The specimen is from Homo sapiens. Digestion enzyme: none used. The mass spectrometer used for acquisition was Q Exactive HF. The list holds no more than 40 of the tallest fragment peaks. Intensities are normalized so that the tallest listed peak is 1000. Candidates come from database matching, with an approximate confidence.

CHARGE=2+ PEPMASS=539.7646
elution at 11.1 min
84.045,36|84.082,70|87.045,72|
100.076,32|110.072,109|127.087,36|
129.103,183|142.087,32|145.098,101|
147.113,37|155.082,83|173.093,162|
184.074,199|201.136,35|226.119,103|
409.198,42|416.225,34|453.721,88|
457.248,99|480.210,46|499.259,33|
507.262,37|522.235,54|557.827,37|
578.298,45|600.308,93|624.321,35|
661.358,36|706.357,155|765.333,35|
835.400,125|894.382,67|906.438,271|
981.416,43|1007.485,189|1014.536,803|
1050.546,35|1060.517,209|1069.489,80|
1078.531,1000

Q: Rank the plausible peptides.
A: ATAEQACKEK, probability 99%

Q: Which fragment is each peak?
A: 84.05 = immonium E-H2O, 84.08 = immonium K-NH3, 129.10 = y1-H2O, 145.10 = a2, 147.11 = y1, 155.08 = b2-H2O, 173.09 = b2, 226.12 = b3-H2O, 409.20 = y7-H2O++, 453.72 = y8++, 507.26 = y4, 578.30 = y5, 706.36 = y6, 835.40 = y7, 906.44 = y8, 1007.49 = y9

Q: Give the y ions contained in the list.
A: y1, y4, y5, y6, y7, y8 and y9.

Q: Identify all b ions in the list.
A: b2.